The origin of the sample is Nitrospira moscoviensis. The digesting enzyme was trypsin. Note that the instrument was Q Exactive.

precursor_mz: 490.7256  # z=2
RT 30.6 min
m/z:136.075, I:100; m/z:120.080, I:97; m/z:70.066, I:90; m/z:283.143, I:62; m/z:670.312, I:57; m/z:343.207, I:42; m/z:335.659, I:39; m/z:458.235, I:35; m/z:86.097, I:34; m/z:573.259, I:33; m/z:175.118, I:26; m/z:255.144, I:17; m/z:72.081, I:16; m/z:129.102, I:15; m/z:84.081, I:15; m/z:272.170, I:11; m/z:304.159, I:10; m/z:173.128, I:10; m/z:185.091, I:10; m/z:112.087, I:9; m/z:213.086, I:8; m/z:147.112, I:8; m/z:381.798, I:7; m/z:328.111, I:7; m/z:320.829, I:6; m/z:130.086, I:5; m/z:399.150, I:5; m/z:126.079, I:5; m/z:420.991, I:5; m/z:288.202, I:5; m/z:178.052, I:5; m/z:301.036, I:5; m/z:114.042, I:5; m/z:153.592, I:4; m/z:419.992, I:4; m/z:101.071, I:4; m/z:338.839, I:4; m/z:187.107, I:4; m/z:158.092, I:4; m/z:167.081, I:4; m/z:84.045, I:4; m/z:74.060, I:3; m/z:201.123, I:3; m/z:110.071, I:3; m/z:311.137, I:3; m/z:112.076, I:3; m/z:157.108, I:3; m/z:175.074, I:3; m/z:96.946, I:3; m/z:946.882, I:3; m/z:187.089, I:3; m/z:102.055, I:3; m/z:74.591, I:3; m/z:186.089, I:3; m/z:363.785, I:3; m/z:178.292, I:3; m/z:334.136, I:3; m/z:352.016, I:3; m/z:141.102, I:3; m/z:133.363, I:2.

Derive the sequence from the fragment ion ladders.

Precursor record: m/z 490.7256 | charge 2+ | neutral mass 979.437 Da.

The y-ion series, read from the C-terminus, with a start of 19.018 (water plus a proton):
y1 175.118: +156.100 = R
y2 272.170: +97.052 = P
y3 343.207: +71.037 = A
y4 458.235: +115.028 = D
y5 573.259: +115.024 = D
y6 670.312: +97.053 = P
Last y -> MH+ (whole peptide): 310.13 = a mass that would fit F + Y

These singly charged ions give only part of the sequence: [310.13 Da]PDDAPR.

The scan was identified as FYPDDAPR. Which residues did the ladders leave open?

- FY: calculated 310.132, observed 310.13
The peptide's calculated mass is 979.440 Da.

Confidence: almost certain
Identified fragments:
y1 +R	175.118
y2 +P	272.170
y3 +A	343.207
y4 +D	458.235
y5 +D	573.259
y6 +P	670.312
y6^2+	335.659
b2 +FY	311.137
y1-H2O	157.108
y1-NH3	158.092
y2-NH3	255.144
a2	283.143
int. PD-CO	185.091
int. PD	213.086
int. PDD	328.111
int. PDDA	399.150
P immonium	70.066
R-NH3 immonium	112.087
F immonium	120.080
Y immonium	136.075